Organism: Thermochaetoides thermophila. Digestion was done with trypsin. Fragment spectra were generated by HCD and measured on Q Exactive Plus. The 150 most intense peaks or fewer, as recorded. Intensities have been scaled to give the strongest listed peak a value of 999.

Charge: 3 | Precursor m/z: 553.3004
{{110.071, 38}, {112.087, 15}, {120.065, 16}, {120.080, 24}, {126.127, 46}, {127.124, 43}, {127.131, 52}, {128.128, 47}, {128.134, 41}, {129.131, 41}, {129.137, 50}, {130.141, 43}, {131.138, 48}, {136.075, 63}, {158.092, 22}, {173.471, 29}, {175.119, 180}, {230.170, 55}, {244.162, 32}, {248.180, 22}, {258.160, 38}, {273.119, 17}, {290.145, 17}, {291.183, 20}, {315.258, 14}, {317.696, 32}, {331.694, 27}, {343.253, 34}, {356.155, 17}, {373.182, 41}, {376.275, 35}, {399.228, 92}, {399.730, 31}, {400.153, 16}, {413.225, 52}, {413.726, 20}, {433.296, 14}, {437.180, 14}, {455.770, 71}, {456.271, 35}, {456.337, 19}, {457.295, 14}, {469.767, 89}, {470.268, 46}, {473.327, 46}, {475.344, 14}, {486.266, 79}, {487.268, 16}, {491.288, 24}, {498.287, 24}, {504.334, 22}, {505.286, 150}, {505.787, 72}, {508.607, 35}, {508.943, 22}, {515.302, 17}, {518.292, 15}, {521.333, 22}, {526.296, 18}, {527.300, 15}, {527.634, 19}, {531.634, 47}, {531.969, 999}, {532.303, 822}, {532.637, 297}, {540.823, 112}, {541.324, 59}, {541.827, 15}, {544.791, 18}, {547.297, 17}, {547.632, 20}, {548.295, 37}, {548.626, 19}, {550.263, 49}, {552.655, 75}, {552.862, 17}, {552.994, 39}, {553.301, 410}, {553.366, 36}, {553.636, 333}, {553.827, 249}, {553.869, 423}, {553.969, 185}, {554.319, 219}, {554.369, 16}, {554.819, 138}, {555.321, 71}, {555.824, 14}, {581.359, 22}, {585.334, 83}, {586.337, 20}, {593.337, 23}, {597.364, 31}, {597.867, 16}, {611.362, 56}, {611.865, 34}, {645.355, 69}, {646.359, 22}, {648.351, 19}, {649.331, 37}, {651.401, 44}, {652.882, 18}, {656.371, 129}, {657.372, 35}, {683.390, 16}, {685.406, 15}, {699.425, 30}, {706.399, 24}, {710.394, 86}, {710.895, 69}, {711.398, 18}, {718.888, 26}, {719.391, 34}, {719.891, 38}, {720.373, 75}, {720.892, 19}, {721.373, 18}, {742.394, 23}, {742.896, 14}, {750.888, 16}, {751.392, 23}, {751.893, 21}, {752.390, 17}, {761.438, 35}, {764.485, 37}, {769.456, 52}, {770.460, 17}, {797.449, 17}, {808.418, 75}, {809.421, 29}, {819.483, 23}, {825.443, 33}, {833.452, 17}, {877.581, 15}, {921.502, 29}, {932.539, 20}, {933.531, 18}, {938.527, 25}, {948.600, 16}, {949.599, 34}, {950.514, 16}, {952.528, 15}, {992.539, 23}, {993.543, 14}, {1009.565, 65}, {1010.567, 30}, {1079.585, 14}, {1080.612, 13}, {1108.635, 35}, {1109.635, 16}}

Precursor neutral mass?
1656.879 Da, calculated as (m/z − 1.00728) × 3.

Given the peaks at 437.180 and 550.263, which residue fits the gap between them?
gap=113.083; residue=leucine or isoleucine (L/I); residue mass=113.084

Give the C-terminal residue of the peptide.
That is arginine (R).

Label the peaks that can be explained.
y1 +R (175.12), y2 +D (290.15), y3 +M[Oxidation] (437.18), y4 +L (550.26), y5 +V (649.33), y6 +A (720.37), y7 +L (833.45), b2++ +[TMT6plex]-RE (258.16), b3++ +F (331.69), b4 +Y (825.44), b4++ (413.23), b5 +L (938.53), b5++ (469.77), b6 +A (1009.57), b6++ (505.29), b7 +V (1108.64), b8++ +L (611.36), b10++ +M[Oxidation]D (742.39), y1-NH3 (158.09), y2-NH3 (273.12), y3-CH4SO (373.18), y4-CH4SO (486.27), y5-CH4SO (585.33), y6-CH4SO (656.37), y7-CH4SO (769.46), y9-CH4SO (1079.59), b2-NH3 (498.29), b3-NH3 (645.36), b4-NH3 (808.42), b5-NH3 (921.50), b6-NH3 (992.54), a4 (797.45), precursor-CH4SO+++ (531.97), precursor-H2O+++ (547.30), precursor+++ (553.30), imm R-NH3 (112.09), imm F (120.08), imm Y (136.08), cleaved tag (230.17), reporter ion (126.13), reporter ion (127.12), reporter ion (127.13), reporter ion (128.13), reporter ion (128.13), reporter ion (129.13), reporter ion (129.14), reporter ion (130.14), reporter ion (131.14), b4++ isotope (413.73), b5++ isotope (470.27), y4-CH4SO isotope (487.27), b6++ isotope (505.79), precursor-CH4SO+++ isotope (532.30), precursor-CH4SO+++ 2nd isotope (532.64), precursor-H2O+++ isotope (547.63), precursor+++ isotope (553.64), precursor+++ 2nd isotope (553.97), y5-CH4SO isotope (586.34), b8++ isotope (611.87), b3-NH3 isotope (646.36), y6-CH4SO isotope (657.37), y6 isotope (721.37), b10++ isotope (742.90), y7-CH4SO isotope (770.46), b4-NH3 isotope (809.42), b6-NH3 isotope (993.54), b6 isotope (1010.57), b7 isotope (1109.64)

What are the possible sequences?
[TMT6plex]-REFYLAVLM[Oxidation]DR, probability 0.99

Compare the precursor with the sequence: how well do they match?
The error is -4.0 ppm relative to the theoretical m/z of 553.3026.